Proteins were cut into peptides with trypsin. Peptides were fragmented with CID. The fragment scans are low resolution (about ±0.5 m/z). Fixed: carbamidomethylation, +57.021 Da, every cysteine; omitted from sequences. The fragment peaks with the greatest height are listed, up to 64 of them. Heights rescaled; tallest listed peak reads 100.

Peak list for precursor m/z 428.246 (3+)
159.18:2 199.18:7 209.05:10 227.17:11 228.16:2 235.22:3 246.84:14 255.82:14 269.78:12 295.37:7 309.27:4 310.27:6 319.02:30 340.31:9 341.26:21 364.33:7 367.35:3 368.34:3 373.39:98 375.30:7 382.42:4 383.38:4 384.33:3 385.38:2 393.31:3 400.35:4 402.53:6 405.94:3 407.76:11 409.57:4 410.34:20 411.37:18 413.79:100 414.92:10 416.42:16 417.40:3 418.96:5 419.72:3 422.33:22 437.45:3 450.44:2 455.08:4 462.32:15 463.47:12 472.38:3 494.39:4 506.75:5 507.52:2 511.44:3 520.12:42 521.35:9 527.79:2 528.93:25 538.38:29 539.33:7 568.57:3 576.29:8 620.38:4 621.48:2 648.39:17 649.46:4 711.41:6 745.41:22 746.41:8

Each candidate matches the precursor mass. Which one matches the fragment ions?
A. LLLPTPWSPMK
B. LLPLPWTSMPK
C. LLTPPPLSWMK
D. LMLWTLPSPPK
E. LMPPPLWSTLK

A, peptide LLLPTPWSPMK. Matches (b and y ions) = 11 for A, 5 for B, 2 for C, 3 for D and 3 for E.

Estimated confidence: 99%
Annotation: 373.39 [y6++]; 538.38 [b5]; 528.93 [y9++]; 422.33 [precursor-H2O+++]; 745.41 [y6]; 648.39 [y5]; 462.32 [y4]; 269.78 [b5++]; 227.17 [b2]; 340.31 [b3]; 746.41 [y6 13C]; 199.18 [a2]; 375.30 [y3]; 539.33 [b5 13C]; 649.46 [y5 13C]; 437.45 [b4]; 472.38 [y8++]; 159.18 [imm W]